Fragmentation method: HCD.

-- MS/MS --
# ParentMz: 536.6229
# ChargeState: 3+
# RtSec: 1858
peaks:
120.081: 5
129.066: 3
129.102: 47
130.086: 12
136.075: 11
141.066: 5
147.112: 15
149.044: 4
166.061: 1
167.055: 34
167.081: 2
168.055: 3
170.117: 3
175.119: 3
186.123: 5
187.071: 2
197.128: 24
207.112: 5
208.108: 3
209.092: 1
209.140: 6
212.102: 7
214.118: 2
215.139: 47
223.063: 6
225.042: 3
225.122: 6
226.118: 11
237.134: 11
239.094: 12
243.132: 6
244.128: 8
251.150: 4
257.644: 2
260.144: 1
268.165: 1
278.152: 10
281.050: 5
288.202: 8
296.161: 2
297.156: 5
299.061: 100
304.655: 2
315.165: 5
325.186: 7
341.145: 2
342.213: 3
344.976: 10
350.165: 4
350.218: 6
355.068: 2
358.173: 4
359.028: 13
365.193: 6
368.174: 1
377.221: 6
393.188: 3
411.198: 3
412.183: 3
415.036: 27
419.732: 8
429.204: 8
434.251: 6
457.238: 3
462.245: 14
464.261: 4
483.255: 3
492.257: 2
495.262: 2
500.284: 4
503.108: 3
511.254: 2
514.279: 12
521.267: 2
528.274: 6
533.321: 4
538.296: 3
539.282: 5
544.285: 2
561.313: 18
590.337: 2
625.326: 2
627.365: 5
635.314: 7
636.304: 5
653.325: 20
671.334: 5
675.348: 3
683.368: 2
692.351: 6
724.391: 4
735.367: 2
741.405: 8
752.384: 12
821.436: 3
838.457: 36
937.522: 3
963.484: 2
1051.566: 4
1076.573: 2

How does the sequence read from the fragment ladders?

The precursor is at m/z 536.6229, its charge is 3+, and its neutral mass is 1606.847 Da.

Reading from the C-terminal end, the y series starts at water plus a proton (19.018):
y1 147.112: +128.094 = K
y2 278.152: +131.040 = M
y3 377.221: +99.069 = V
y4 514.279: +137.058 = H
y5 627.365: +113.086 = L/I
y6 741.405: +114.040 = N
y7 838.457: +97.052 = P
y8 937.522: +99.065 = V
y9 1051.566: +114.044 = N
From: last y ion; to: whole peptide (MH+); difference: 556.29 = an unresolved gap

Start at 1.007 (a proton) and follow the b series from the N-terminus:
b2 243.132: +242.125 = possibly E + L/I, or K + N
b ion 671.334: +428.202 = an unresolved gap

Joining the ladders at b 243.132 and y 1051.566: 314.16 = possibly K + W

From these steps alone: <242.125><314.16>NVPNLHVMK. L stands for leucine or isoleucine, which have the same mass.

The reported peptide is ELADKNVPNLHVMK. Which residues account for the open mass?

242.125 = EL (calculated 242.127)
314.16 = ADK (calculated 314.159)
Calculated mass 1606.850 Da; observed 1606.847 Da.

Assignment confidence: very strong, 99%
Matched peaks: 129.102 -> y1-H2O | 215.139 -> a2 | 838.457 -> y7 | 653.325 -> b6-H2O | 561.313 -> int PNLHV | 147.112 -> y1 | 462.245 -> int PNLH | 752.384 -> b7-H2O | 130.086 -> y1-NH3 | 514.279 -> y4 | 278.152 -> y2 | 741.405 -> y6 | 419.732 -> y7++ | 325.186 -> int PNL | 377.221 -> y3 | 225.122 -> b2-H2O | 365.193 -> int NLH | 692.351 -> int PNLHVM | 243.132 -> b2 | 350.218 -> int LHV | 627.365 -> y5 | 671.334 -> b6 | 539.282 -> b5-H2O | 315.165 -> int ADK | 464.261 -> int NLHV | 1051.566 -> y9 | 358.173 -> int DKN | 342.213 -> int KNV | 821.436 -> y7-NH3 | 937.522 -> y8 | 457.238 -> int DKNV | 296.161 -> b3-H2O | 590.337 -> y10++ | 683.368 -> y12++ | 963.484 -> b9-H2O | 1076.573 -> b10-H2O | 257.644 -> y4++ | 260.144 -> y2-H2O | 368.174 -> int HVM